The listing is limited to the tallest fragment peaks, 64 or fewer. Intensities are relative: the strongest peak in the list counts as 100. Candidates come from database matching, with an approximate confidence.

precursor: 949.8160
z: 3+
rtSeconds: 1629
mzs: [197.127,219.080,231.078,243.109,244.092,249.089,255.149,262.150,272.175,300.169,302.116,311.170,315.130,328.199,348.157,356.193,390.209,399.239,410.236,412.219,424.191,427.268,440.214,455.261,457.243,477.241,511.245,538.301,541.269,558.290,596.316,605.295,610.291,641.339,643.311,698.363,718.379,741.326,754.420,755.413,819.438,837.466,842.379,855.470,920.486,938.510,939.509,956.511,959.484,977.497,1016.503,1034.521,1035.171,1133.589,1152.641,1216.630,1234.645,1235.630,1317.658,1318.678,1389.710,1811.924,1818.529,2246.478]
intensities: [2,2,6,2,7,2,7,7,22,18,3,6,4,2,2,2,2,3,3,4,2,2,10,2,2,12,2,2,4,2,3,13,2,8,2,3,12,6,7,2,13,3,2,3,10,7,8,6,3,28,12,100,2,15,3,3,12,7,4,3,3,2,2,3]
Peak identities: 197.127 int. PV; 219.080 int. AM[Oxidation]; 231.078 int. M[Oxidation]T-H2O; 243.109 int. GGGA; 244.092 int. NE; 249.089 int. M[Oxidation]T; 262.150 y2; 272.175 a2; 300.169 b2; 311.170 int. PVN; 315.130 int. NEA; 348.157 int. M[Oxidation]TV; 390.209 y3; 399.239 b3; 412.219 int. TPVN; 440.214 int. PVNE; 457.243 int. LQSQ; 477.241 y4; 558.290 y11-H2O++; 605.295 y5; 641.339 b7; 718.379 y6; 754.420 b8; 819.438 y7; 837.466 b9-H2O; 855.470 b9; 920.486 y8; 938.510 b10-H2O; 939.509 b10-H2O M+1; 956.511 b10; 959.484 y9-H2O; 977.497 y9; 1016.503 y10-H2O; 1034.521 y10; 1133.589 y11; 1152.641 b12; 1216.630 y12-H2O; 1234.645 y12
Candidate: WLVGGGALTTPVNEAM[Oxidation]TVGGTTLQSQSR
ID confidence: high
Other possibilities: none in contention
Modifications: oxidation on M16 | Elemental formula: C121H199N35O42S | Calculated mass: 2846.4233 Da | Precursor mass error: +1.0 ppm | Intensity explained: 83% | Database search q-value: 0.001 | Residues the ladder does not order: W1-L2, G4-A7, P11-V12, N13-M16, S27-R28

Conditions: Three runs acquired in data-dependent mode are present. Protease: trypsin. Acquired with HCD fragmentation.